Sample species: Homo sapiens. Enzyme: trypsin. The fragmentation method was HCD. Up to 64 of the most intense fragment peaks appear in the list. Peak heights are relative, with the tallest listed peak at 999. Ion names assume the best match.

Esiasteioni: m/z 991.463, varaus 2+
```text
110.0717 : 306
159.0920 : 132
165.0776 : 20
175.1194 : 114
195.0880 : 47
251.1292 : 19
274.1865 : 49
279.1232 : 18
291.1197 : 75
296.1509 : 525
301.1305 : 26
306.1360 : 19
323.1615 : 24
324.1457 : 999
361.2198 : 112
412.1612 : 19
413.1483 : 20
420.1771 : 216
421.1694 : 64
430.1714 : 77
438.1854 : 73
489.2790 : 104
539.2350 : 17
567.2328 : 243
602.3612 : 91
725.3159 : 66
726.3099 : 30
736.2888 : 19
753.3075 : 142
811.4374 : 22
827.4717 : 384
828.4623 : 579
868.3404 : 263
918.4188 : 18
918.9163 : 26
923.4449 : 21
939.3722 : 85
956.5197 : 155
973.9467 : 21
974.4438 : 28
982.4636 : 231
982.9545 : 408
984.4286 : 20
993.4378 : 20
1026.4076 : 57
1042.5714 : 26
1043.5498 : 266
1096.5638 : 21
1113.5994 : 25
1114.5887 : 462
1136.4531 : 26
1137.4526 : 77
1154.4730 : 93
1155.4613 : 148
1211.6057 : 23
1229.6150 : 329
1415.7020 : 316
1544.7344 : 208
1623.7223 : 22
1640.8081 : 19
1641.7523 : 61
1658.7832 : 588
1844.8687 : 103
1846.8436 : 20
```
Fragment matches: 175.1194 = y1 +R, 274.1865 = y2 +V, 361.2198 = y3 +S, 489.2790 = y4 +Q, 602.3612 = y5 +L, 828.4623 = y7 +PQ[Deamidated], 956.5197 = y8 +Q, 1043.5498 = y9 +S, 1114.5887 = y10 +A, 1229.6150 = y11 +D, 1415.7020 = y12 +W, 1544.7344 = y13 +E, 1658.7832 = y14 +N, 1844.8687 = y15 +W, 324.1457 = b2 +HW, 438.1854 = b3 +N, 567.2328 = b4 +E, 753.3075 = b5 +W, 868.3404 = b6 +D, 939.3722 = b7 +A, 1026.4076 = b8 +S, 1154.4730 = b9 +Q, 811.4374 = y7-NH3, 1211.6057 = y11-H2O, 1641.7523 = y14-NH3, 306.1360 = b2-H2O, 420.1771 = b3-H2O, 736.2888 = b5-NH3, 1136.4531 = b9-H2O, 1137.4526 = b9-NH3, 296.1509 = a2, 539.2350 = a4, 725.3159 = a5, 982.4636 = precursor-H2O^2, 982.9545 = precursor-NH3^2, 301.1305 = internal WN, 412.1612 = internal WNE-H2O, 430.1714 = internal WNE, 110.0717 = imm H, 159.0920 = imm W
Match: HWNEWDASQPQ[Deamidated]LQSVR - probable, 95%
Monoisotopic mass: 1980.9078 Da; Share of listed intensity explained: 87%; Measured neutral mass: 1980.911 Da; Order taken from the database: P10-Q11